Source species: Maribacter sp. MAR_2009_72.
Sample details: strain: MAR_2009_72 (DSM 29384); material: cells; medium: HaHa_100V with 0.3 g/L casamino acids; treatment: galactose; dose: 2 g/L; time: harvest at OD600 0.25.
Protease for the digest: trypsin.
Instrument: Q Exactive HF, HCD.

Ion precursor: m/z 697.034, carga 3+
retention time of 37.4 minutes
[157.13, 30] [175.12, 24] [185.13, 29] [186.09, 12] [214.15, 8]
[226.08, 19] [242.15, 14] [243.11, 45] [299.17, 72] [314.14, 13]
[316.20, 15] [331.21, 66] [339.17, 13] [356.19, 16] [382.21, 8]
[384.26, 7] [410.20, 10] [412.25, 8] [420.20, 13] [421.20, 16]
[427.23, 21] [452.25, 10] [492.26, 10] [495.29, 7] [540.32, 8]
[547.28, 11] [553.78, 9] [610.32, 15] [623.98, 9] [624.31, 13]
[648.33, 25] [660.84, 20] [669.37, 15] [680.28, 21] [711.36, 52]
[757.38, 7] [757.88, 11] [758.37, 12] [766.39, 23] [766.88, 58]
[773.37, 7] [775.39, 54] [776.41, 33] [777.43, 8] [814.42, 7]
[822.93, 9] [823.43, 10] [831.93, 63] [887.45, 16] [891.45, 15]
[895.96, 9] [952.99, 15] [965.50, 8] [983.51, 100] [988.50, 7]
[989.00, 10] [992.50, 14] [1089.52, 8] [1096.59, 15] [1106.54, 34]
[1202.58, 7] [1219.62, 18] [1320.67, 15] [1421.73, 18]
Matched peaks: 175.12 -> y1 | 331.21 -> y3 | 547.28 -> y5 | 648.33 -> y6 | 891.45 -> y8 | 992.50 -> y9 | 1106.54 -> y10 | 553.78 -> y10^2+ | 1219.62 -> y11 | 610.32 -> y11^2+ | 1320.67 -> y12 | 660.84 -> y12^2+ | 1421.73 -> y13 | 711.36 -> y13^2+ | 775.39 -> y14^2+ | 831.93 -> y15^2+ | 895.96 -> y16^2+ | 952.99 -> y17^2+ | 988.50 -> y18^2+ | 185.13 -> b2 | 299.17 -> b3 | 427.23 -> b4 | 540.32 -> b5 | 1089.52 -> y10-17 | 766.39 -> y14-18^2+ | 766.88 -> y14-17^2+ | 822.93 -> y15-18^2+ | 887.45 -> y16-17^2+ | 410.20 -> b4-17 | 157.13 -> a2 | 186.09 -> int(AN) | 214.15 -> int(QL-28) | 242.15 -> int(QL) | 243.11 -> int(NQ) | 314.14 -> int(ANQ) | 356.19 -> int(NQL) | 823.43 -> y15-18^2+ isotope | 989.00 -> y18^2+ isotope
Match: LANQLQTTLNTDKTTDGVR
Probability: 99%
Mods: none
Formula: C86H149N27O33
Calculated monoisotopic mass: 2088.0811 Da
Explained intensity: 69%
Order taken from the database: D12-K13, T15-D16, G17-V18